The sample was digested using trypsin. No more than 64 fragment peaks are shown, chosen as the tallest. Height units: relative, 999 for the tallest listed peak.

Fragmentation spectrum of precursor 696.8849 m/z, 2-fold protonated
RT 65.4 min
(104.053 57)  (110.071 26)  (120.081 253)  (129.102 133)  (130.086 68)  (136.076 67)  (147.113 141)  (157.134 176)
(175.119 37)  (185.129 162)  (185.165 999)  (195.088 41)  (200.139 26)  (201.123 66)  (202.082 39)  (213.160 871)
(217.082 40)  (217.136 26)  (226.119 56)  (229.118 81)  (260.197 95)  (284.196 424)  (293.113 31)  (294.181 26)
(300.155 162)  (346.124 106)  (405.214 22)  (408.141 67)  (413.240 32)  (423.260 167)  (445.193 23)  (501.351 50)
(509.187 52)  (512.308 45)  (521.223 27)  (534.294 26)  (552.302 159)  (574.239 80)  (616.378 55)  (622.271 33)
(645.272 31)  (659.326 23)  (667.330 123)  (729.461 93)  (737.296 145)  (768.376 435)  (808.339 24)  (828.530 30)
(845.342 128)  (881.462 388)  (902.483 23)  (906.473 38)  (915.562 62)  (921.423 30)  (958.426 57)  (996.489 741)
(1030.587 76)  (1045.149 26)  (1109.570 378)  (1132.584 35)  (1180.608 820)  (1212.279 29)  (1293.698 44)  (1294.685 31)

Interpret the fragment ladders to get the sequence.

Taking the precursor at m/z 696.8849 with its charge of 2+, we get a neutral mass of 1391.755 Da.

y series read C-terminus first; origin at water plus a proton (19.018):
y1 147.113: +128.095 = K
y2 260.197: +113.084 = L/I
y3 423.260: +163.063 = Y
y4 552.302: +129.042 = E
y5 667.330: +115.028 = D
y6 768.376: +101.046 = T
y7 881.462: +113.086 = L/I
y8 996.489: +115.027 = D
y9 1109.570: +113.081 = L/I
y10 1180.608: +71.038 = A
y11 1293.698: +113.090 = L/I
Between the last y ion and the whole peptide (MH+): 99.06 = V

From the N-terminus, the b series, with one proton (1.007) as its origin:
b2 213.160: +212.153 = possibly L/I + V (order not shown)
b3 284.196: +71.036 = A
b5 512.308: +228.112 = possibly D + L/I, or E + V, or M + P (order not shown)

The peptide in the match is VLALDITDEYLK, at 1391.755 Da by calculation. The ladders do not distinguish L from I.

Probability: 0.99
Fragment assignments: 185.165 (a2), 213.160 (b2), 1180.608 (y10), 996.489 (y8), 768.376 (y6), 284.196 (b3), 881.462 (y7), 1109.570 (y9), 157.134 (internal-LA-CO), 423.260 (y3), 185.129 (internal-LA), 300.155 (internal-ALD), 552.302 (y4), 147.113 (y1), 129.102 (y1-H2O), 667.330 (y5), 346.124 (internal-TDE), 260.197 (y2), 229.118 (internal-LD), 130.086 (y1-NH3), 136.076 (imm(Y)), 408.141 (internal-DEY), 201.123 (internal-LD-CO), 509.187 (internal-TDEY), 512.308 (b5), 1293.698 (y11), 217.082 (internal-TD), 413.240 (internal-LALD), 293.113 (internal-EY), 521.223 (internal-DEYL), 534.294 (y4-H2O), 445.193 (internal-DITD)
Probably mixed in: GHYTEGAELVDSVLDVVRK [z=3] - 195.088 (b2), 501.351 (y4), 616.378 (y5), 729.461 (y6), 828.530 (y7), 845.342 (b8), 915.562 (y8), 958.426 (b9), 1030.587 (y9)